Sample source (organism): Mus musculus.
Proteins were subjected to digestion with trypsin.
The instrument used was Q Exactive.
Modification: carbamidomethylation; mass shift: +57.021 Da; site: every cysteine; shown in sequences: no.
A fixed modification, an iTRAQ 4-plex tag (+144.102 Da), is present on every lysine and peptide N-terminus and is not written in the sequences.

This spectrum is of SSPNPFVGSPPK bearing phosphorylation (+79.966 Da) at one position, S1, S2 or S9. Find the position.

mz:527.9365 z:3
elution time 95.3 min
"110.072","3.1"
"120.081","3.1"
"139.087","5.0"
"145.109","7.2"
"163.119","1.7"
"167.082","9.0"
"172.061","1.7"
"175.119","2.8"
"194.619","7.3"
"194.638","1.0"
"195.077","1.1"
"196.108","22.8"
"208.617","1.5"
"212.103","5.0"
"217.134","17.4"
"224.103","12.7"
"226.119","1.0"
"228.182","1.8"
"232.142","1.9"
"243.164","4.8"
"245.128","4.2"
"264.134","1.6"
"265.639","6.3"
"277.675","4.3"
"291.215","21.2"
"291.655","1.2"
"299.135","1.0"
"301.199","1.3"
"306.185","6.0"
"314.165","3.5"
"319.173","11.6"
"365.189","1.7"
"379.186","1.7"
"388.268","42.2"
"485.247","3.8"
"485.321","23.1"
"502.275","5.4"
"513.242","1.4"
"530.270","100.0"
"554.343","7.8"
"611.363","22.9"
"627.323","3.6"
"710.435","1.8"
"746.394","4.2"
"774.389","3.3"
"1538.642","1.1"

The fragment evidence, b2 at 319.173, b4 at 530.270 and b5 at 627.323, agrees with S9 but not with S2. Checked against b2 at 319.173, b4 at 530.270 and b6 at 774.389: S9 fits, no fit for S1. Result: site S9, SSPNPFVGS(+79.97)PPK.

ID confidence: near certain, 99%
Fragment assignments:
291.215,y1 +K
388.268,y2 +P
194.638,y2(2+)
485.321,y3 +P
243.164,y3(2+)
232.142,b1 +S
319.173,b2 +S
530.270,b4 +PN
627.323,b5 +P
774.389,b6 +F
554.343,y4-98
277.675,y4-98(2+)
611.363,y5-98
306.185,y5-98(2+)
710.435,y6-98
513.242,b4-17
502.275,a4
746.394,a6
212.103,internal PN
217.134,internal PF-28
245.128,internal PF
299.135,internal SPN
120.081,immonium F
145.109,cleaved tag